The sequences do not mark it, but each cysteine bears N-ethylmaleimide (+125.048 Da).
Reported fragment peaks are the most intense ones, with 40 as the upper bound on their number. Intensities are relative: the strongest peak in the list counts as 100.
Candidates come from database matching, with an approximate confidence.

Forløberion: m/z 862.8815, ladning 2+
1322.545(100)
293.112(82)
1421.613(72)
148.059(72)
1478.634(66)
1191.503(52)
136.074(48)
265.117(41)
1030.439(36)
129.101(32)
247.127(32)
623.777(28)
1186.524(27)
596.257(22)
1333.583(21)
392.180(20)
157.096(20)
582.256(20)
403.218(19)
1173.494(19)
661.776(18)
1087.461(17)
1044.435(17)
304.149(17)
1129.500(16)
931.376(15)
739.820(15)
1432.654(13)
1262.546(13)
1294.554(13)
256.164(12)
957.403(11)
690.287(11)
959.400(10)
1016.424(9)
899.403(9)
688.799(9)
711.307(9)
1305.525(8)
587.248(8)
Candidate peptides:
  YEVANQDHSFMVGVE, 99%
PTMs: none
Formula: C75H109N19O26S
Intensity explained: 81%
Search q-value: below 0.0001
Neutral mass: 1723.748 Da
Specificity: one end was not made by the enzyme
Order taken from the database: Y1-E2, N5-H8
Fragment annotation: 129.101 = int VG-28, 136.074 = Y immonium, 148.059 = y1, 157.096 = int VG, 247.127 = y2, 256.164 = int VGV, 265.117 = a2, 293.112 = b2, 304.149 = y3, 392.180 = b3, 403.218 = y4, 587.248 = b10-18^2, 596.257 = b10^2, 661.776 = b11^2, 711.307 = b12^2, 739.820 = b13^2, 957.403 = b8, 1044.435 = b9, 1173.494 = b10-18, 1191.503 = b10, 1262.546 = y11, 1294.554 = a11, 1305.525 = b11-17, 1322.545 = b11, 1333.583 = y12, 1421.613 = b12, 1432.654 = y13, 1478.634 = b13

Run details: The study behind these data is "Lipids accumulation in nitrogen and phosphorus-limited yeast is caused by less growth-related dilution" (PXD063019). Organisms in this study: Yarrowia lipolytica and Rhodotorula toruloides. Recorded for this sample: strain: IFO0880; material: cells; method: label-free data-dependent acquisition, Orbitrap Fusion Lumos. Proteolytic enzyme: trypsin. Ions fragmented via HCD.